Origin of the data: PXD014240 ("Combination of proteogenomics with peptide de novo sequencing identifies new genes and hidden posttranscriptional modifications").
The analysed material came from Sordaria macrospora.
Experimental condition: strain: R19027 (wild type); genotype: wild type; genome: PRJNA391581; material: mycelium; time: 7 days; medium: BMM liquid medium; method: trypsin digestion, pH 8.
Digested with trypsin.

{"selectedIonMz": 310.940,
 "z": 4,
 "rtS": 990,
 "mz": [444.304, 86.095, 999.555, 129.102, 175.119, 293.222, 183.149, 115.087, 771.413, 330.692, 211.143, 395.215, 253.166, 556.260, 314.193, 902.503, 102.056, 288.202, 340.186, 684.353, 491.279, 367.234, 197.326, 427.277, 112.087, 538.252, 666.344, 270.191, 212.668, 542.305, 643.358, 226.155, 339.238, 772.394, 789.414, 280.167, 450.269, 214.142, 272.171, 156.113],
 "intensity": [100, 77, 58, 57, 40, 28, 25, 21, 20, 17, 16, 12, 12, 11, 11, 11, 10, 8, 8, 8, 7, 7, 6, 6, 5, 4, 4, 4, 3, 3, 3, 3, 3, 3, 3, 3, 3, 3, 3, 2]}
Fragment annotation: 444.304 -> y3+, 86.095 -> imm L/I, 999.555 -> y8+, 175.119 -> y1+, 183.149 -> internal-PL-CO, 771.413 -> y6-H2O+, 330.692 -> y5++, 211.143 -> internal-PL, 395.215 -> y6++, 556.260 -> internal-PLETD, 314.193 -> y2-NH3+, 902.503 -> y7+, 102.056 -> imm E, 340.186 -> internal-PLE, 491.279 -> y8-H2O++, 427.277 -> y3-NH3+, 112.087 -> imm R-NH3, 270.191 -> internal-LR, 542.305 -> y4-NH3+, 643.358 -> y5-NH3+, 226.155 -> internal-KP, 339.238 -> b3+, 772.394 -> y6-NH3+, 789.414 -> y6+, 280.167 -> y4++, 214.142 -> y3-NH3++
Top hit: LKPLETDLRR
Estimated confidence: very high, 99%
Intensity explained: 73%
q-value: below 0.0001
Measured neutral mass: 1239.731 Da